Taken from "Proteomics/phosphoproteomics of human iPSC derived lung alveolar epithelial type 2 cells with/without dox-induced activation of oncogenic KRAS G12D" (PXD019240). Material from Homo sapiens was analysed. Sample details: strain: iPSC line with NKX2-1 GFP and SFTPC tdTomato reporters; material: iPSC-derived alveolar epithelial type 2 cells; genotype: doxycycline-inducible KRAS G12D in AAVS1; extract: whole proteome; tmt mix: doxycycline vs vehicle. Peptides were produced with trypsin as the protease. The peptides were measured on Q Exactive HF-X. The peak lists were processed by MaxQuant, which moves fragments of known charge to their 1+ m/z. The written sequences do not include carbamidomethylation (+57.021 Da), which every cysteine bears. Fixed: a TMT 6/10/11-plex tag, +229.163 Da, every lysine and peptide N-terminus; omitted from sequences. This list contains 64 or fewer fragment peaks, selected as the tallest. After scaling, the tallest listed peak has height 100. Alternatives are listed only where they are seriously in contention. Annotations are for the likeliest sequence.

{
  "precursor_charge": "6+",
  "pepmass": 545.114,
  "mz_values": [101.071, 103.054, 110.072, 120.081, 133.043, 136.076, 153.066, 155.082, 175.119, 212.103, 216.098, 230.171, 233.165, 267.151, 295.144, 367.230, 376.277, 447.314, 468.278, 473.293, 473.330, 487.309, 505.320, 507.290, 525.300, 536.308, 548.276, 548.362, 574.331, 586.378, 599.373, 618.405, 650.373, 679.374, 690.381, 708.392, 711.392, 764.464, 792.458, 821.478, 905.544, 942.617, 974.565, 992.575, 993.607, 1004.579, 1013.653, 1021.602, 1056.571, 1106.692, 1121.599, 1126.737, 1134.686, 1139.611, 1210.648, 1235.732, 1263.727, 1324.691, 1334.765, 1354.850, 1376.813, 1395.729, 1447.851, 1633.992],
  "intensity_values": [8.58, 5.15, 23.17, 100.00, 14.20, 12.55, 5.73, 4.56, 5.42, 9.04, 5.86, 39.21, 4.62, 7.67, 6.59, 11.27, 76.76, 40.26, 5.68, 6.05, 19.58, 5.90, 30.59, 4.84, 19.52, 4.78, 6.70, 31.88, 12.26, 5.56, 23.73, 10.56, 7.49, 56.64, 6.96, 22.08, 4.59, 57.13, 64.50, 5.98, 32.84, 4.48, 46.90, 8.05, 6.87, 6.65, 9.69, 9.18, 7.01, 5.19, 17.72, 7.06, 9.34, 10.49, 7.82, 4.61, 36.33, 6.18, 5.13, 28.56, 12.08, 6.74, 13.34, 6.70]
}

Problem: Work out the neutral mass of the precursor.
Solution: That works out to 3264.640 Da: (m/z − 1.00728) × 6.

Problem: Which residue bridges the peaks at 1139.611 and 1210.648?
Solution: The interval measures 71.037 and matches alanine (A), residue mass 71.037.

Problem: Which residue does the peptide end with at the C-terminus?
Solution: K = lysine.

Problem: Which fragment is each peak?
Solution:
376.277	y1 +K
447.314	y2 +A
548.362	y3 +T
708.392	y4 +C
821.478	y5 +I
367.230	b1 +H
468.278	b2 +T
525.300	b3 +G
679.374	b5 +PG
792.458	b6 +I
905.544	b7 +L
992.575	b8 +S
1139.611	b9 +M(ox)
1210.648	b10 +A
1324.691	b11 +N
1395.729	b12 +A
690.381	y4-H2O
507.290	b3-H2O
974.565	b8-H2O
1121.599	b9-H2O
764.464	a6
155.082	internal GP
212.103	internal PN
216.098	internal NT
267.151	internal FF-CO
295.144	internal FF
101.071	Imm-Q
110.072	Imm-H
120.081	Imm-F
133.043	Imm-C(cam)
230.171	whole tag

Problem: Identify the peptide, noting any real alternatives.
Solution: HTGPGILSM(ox)ANAGPNTNGSQFFICTAK
Reliability: 0.99

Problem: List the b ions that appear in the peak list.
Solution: b1, b2, b3, b5, b6, b7, b8, b9, b10, b11 and b12.

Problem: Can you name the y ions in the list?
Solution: y1, y2, y3, y4 and y5.

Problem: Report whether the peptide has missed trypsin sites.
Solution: No missed cleavages.